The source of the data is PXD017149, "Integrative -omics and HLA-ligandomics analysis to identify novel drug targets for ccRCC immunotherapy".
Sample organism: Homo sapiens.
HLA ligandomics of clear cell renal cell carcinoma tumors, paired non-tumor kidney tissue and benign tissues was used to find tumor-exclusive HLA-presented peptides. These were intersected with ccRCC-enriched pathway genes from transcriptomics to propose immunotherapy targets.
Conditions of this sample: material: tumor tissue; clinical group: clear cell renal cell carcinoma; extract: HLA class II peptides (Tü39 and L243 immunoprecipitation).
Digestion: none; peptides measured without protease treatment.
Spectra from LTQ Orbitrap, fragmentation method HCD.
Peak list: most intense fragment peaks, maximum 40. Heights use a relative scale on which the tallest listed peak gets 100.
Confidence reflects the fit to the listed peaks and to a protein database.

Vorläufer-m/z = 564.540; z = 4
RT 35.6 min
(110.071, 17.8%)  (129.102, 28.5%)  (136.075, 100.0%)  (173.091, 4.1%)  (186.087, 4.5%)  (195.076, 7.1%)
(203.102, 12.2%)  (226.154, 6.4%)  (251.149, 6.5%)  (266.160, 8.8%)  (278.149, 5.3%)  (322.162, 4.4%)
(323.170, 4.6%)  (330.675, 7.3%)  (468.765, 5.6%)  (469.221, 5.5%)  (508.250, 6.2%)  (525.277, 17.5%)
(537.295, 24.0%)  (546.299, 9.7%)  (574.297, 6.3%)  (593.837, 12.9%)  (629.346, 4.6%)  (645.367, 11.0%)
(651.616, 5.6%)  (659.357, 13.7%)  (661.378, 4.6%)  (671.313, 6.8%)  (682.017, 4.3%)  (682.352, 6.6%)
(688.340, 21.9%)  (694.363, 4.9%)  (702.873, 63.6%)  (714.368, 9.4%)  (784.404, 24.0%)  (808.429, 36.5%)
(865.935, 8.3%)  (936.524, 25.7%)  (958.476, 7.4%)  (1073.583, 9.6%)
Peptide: NPKGQYYSMLHKYVNRKE 0.99
Mods: none
Calculated mass: 2254.1317 Da
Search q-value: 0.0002
Protein: Calcium homeostasis modulator protein 6 (CALHM6, Q5R3K3)
Species: Homo sapiens
Measured neutral mass: 2254.131 Da
Residues whose order the peaks leave open: G4-Q5, N15-E18
Explained peaks:
546.299 → y4
645.367 → y5
808.429 → y6
936.524 → y7
468.765 → y7++
1073.583 → y8
537.295 → y8++
593.837 → y9++
659.357 → y10++
702.873 → y11++
784.404 → y12++
865.935 → y13++
958.476 → y15++
682.017 → y16+++
714.368 → y17+++
525.277 → b5
688.340 → b6
694.363 → y11-NH3++
195.076 → b2-NH3
323.170 → b3-NH3
508.250 → b5-NH3
671.313 → b6-NH3
186.087 → internal GQ
226.154 → internal PK
251.149 → internal LH
266.160 → internal HK
469.221 → internal SMLH
574.297 → internal PKGQY
110.071 → immonium H
136.075 → immonium Y
682.352 → y16+++ isotope